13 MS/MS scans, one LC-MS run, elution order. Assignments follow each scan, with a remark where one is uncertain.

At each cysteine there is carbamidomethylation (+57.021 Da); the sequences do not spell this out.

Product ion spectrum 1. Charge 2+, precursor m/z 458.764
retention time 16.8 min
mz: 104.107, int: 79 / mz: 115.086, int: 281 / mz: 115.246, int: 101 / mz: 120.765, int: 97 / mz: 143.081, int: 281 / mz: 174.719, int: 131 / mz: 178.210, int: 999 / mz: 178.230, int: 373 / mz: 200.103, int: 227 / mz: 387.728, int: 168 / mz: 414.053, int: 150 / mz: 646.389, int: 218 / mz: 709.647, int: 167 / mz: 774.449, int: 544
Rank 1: AAGAGK[GG]VTK - 65%; else AAGAGKVTK[GG] - 25%
Fragment matches (first sequence): a2 (115.086), b2 (143.081), b3 (200.103), y7^2 (387.728), y5 (646.389), y7 (774.449)

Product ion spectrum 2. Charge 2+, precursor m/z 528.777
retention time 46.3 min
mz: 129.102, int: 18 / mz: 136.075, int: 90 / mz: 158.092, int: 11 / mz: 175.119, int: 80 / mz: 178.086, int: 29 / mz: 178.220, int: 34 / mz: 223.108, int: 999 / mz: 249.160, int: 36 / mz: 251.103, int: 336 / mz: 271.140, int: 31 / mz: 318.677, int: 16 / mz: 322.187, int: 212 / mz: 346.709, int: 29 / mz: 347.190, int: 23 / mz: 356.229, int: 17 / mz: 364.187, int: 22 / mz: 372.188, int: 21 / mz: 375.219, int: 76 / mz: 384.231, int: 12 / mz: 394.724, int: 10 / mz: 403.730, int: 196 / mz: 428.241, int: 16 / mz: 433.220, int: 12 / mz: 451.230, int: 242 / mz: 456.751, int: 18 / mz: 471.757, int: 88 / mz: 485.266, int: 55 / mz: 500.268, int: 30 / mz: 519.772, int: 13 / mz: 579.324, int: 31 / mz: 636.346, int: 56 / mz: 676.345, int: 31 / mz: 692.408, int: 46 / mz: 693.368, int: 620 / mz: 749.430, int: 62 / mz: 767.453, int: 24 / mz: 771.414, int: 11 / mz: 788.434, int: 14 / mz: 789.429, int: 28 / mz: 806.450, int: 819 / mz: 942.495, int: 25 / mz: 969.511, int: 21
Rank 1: SYLK[GG]EFR - 99%
Fragment matches: Y immonium (136.075), y1-NH3 (158.092), y1 (175.119), a2 (223.108), b2 (251.103), y2 (322.187), y4^2 (347.190), internal LK[GG] (356.229), b3 (364.187), internal K[GG]E (372.188), y5-H2O^2 (394.724), y5^2 (403.730), y3-H2O (433.220), y3 (451.230), y6^2 (485.266), p-H2O^2 (519.772), y4-NH3 (676.345), y4 (693.368), y5-H2O (788.434), y5-NH3 (789.429), y5 (806.450), y6 (969.511)

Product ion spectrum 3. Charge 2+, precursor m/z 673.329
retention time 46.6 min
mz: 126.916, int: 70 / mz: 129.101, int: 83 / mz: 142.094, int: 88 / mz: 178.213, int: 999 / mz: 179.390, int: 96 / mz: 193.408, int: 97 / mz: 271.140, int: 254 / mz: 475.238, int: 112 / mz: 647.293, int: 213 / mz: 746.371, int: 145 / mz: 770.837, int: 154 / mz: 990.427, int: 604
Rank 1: IK[GG]EDVGDNWR - 90%
Fragment matches: y3 (475.238), y5 (647.293), y6 (746.371), y8 (990.427)

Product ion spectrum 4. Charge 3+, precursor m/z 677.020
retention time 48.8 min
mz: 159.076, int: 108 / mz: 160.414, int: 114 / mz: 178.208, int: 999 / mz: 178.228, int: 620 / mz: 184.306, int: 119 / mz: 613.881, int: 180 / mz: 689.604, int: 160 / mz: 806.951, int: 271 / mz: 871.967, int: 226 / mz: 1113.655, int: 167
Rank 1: SAEEEAADLPTKPTK[GG]ISK - 25%; else SAEEEAADLPTK[GG]PTKISK - 25%; else SAEEEAADLPTKPTKISK[GG] - 5%
Fragment matches (first sequence): b2 (159.076), y10^2 (613.881), y14^2 (806.951), y9 (1113.655)

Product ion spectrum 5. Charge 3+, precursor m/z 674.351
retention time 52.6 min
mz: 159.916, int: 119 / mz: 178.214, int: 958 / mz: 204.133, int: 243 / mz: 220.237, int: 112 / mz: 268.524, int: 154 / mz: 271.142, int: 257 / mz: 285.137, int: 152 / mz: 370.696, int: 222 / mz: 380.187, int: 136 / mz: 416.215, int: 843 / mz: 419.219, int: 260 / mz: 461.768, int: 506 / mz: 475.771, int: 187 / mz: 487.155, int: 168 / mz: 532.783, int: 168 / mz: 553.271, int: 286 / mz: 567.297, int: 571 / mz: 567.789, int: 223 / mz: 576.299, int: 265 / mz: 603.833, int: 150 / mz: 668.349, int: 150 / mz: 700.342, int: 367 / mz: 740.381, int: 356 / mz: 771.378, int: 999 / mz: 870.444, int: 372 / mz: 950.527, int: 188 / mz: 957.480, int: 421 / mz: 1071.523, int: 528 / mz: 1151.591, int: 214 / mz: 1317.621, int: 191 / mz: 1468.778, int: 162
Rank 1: VK[GG]GHFGPINSVAFHPDGK - 99%
Fragment matches: y2 (204.133), b6^2 (370.696), y4 (416.215), b7^2 (419.219), b8^2 (475.771), b9^2 (532.783), y5 (553.271), b10-H2O^2 (567.297), b10-NH3^2 (567.789), b10^2 (576.299), p-H2O^3 (668.349), y6 (700.342), b6 (740.381), y7 (771.378), y8 (870.444), b8 (950.527), y9 (957.480), y10 (1071.523), b10 (1151.591), b13 (1468.778)

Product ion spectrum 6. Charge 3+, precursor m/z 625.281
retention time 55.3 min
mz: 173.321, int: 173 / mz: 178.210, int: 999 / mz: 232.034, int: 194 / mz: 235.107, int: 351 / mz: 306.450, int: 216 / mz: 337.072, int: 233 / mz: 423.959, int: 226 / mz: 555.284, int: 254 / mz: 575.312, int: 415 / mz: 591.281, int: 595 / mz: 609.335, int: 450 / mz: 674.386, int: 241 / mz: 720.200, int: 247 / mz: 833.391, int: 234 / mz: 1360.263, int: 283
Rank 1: YAVGEECDFEVGK[GG]EK - 60%
Fragment matches: b2 (235.107), y4 (575.312), y5 (674.386)

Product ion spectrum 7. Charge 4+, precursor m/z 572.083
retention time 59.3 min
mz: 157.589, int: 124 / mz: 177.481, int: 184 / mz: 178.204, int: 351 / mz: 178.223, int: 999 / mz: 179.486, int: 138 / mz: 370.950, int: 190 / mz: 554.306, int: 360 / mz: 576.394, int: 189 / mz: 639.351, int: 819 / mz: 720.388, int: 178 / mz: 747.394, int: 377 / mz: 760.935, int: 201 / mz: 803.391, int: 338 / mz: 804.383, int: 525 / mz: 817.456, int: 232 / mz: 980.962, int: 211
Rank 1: KPLTVLNK[GG]GLENPLPERPR - 40%; else K[GG]PLTVLNKGLENPLPERPR - 20%
Fragment matches (first sequence): y9^2 (554.306), y11^2 (639.351), y13^2 (817.456)

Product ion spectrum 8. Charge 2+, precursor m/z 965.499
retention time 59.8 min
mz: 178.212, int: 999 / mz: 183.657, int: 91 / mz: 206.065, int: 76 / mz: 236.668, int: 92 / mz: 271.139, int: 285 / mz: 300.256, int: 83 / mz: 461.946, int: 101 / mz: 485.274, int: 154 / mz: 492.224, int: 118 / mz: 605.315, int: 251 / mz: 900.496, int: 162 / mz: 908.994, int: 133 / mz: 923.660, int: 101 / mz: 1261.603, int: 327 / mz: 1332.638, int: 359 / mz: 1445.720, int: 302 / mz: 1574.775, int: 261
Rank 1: IK[GG]ELASCNPVVLEESK - 90%
Fragment matches: b3 (485.274), y4 (492.224), y5 (605.315), y8 (900.496), y11 (1261.603), y12 (1332.638), y13 (1445.720), y14 (1574.775)

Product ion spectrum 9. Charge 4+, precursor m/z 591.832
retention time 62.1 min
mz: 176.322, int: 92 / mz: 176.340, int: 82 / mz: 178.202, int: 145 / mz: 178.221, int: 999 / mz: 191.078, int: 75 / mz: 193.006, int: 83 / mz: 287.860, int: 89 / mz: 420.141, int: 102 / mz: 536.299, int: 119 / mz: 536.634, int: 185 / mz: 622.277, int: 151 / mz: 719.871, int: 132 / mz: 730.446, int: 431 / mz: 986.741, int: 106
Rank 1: KNEYSIPK[GG]HINPVAASLIQK - 45%; else K[GG]NEYSIPKHINPVAASLIQK - 10%
Fragment matches (first sequence): b5 (622.277), b11^2 (719.871), y7 (730.446)

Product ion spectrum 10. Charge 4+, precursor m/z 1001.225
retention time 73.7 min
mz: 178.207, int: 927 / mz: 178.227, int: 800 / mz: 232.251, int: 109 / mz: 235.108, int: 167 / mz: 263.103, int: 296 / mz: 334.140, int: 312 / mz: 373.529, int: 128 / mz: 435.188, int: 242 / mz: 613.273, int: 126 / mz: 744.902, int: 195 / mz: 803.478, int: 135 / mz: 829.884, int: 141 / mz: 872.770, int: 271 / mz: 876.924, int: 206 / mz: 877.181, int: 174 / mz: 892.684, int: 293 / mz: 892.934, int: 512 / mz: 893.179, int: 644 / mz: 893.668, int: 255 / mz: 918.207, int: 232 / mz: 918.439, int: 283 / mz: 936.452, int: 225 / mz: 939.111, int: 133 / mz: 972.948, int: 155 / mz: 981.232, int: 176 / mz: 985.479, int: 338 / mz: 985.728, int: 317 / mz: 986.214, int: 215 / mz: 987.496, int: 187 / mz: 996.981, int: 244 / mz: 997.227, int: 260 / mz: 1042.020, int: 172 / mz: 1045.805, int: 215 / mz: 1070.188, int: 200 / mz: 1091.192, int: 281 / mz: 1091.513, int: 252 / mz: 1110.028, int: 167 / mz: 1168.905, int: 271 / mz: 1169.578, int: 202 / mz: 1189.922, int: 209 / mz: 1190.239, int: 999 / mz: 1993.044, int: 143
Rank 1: DFATPSLHTSDQSPGK[GG]HM[Oxidation]VTMDGVREEDLAPFSLR - 45%; else DFATPSLHTSDQSPGK[GG]HMVTM[Oxidation]DGVREEDLAPFSLR - 10%
Fragment matches (first sequence): a2 (235.108), b2 (263.103), b3 (334.140), b4 (435.188), y13^2 (744.902), y7 (803.478), y16^2 (918.439), p-NH3^4 (996.981), p-NH3^4 iso1 (997.227), y19^2 (1110.028), y31^3 (1189.922)

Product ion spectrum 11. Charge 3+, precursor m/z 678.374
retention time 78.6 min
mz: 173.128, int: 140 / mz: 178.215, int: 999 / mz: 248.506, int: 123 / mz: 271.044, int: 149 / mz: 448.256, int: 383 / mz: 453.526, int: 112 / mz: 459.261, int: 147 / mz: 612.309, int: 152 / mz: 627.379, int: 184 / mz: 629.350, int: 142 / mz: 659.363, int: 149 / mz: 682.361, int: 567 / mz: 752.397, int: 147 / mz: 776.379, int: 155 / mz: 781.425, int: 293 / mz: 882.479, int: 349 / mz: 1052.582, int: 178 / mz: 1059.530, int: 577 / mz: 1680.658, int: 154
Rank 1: VVK[GG]VTPNEGLTVSFPFGK - 90%
Fragment matches: y4 (448.256), y6 (682.361), y7 (781.425), y8 (882.479), y10 (1052.582)

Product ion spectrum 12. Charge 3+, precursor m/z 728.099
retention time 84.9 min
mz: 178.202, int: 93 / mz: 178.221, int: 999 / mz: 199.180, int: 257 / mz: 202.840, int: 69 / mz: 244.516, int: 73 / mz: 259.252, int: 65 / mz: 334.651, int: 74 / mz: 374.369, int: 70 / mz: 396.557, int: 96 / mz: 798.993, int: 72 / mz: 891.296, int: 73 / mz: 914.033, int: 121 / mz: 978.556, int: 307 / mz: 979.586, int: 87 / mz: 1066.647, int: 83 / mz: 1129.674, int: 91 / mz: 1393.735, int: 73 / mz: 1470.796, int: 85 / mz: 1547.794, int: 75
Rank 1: LIETELLQLTQLELK[GG]RK - 80%; else LIETELLQLTQLELKRK[GG] - 10%
Fragment matches (first sequence): a2 (199.180), y12^2 (798.993), y14^2 (914.033), y15^2 (978.556), y8 (1129.674)

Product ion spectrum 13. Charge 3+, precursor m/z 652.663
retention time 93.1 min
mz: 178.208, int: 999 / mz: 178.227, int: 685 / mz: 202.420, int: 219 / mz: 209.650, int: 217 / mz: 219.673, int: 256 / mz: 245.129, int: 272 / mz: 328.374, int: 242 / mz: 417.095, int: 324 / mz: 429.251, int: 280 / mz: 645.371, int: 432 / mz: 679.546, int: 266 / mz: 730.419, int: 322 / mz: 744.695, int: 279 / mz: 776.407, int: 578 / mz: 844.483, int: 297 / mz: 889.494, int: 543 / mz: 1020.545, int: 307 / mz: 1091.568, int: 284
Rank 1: ENTYPFLAMIMLK[GG]DR - 90%
Fragment matches: internal PFLA (429.251), y4 (645.371), y5 (776.407), y6 (889.494), y7 (1020.545), y8 (1091.568)

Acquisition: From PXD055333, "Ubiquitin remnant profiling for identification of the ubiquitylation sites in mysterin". Species of origin: Homo sapiens. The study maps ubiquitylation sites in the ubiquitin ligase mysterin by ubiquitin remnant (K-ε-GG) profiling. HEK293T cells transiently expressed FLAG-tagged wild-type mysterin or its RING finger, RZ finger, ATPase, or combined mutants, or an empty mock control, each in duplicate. Experimental condition: strain: HEK293T; material: cells; genotype: mysterin ATPase mutant (K2426A/K2775A) overexpression; extract: K-ε-GG ubiquitin remnant peptide enrichment. Digest: trypsin. Fragment spectra were generated by HCD and measured on Orbitrap Fusion Lumos.